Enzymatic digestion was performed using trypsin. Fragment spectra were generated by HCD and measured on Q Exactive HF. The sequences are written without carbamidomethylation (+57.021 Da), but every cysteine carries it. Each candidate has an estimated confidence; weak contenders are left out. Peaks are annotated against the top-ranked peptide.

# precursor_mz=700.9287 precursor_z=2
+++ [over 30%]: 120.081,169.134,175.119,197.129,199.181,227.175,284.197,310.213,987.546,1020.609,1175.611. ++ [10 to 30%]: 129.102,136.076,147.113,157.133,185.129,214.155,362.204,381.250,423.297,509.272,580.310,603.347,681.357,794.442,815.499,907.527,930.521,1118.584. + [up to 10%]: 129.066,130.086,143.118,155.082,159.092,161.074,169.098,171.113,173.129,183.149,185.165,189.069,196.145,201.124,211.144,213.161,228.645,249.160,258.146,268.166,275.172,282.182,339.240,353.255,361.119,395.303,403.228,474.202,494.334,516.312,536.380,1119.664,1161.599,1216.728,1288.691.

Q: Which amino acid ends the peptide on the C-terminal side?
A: K, that is, lysine.

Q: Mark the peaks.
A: 147.113: y1; 275.172: y2; 362.204: y3; 509.272: y4; 580.310: y5; 681.357: y6; 794.442: y7; 907.527: y8; 1020.609: y9; 1216.728: y11; 185.129: b2; 282.182: b3; 381.250: b4; 494.334: b5; 129.102: y1-H2O; 130.086: y1-NH3; 258.146: y2-NH3; 157.133: a2; 353.255: a4; 268.166: internal APV; 310.213: internal PVI; 423.297: internal PVIL; 536.380: internal PVILL; 120.081: imm(F)

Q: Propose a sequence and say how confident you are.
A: LAPVILLTAFSQK
Estimated confidence: 99%
Likely also present: ILGMGDIVSLVER (2+, m/z 701.39): 175.119: y1; 227.175: b2; 284.197: b3; 403.228: y3; 516.312: y4; 603.347: y5; 815.499: y7; 930.521: y8; 987.546: y9; 1118.584: y10; 1175.611: y11; 1288.691: y12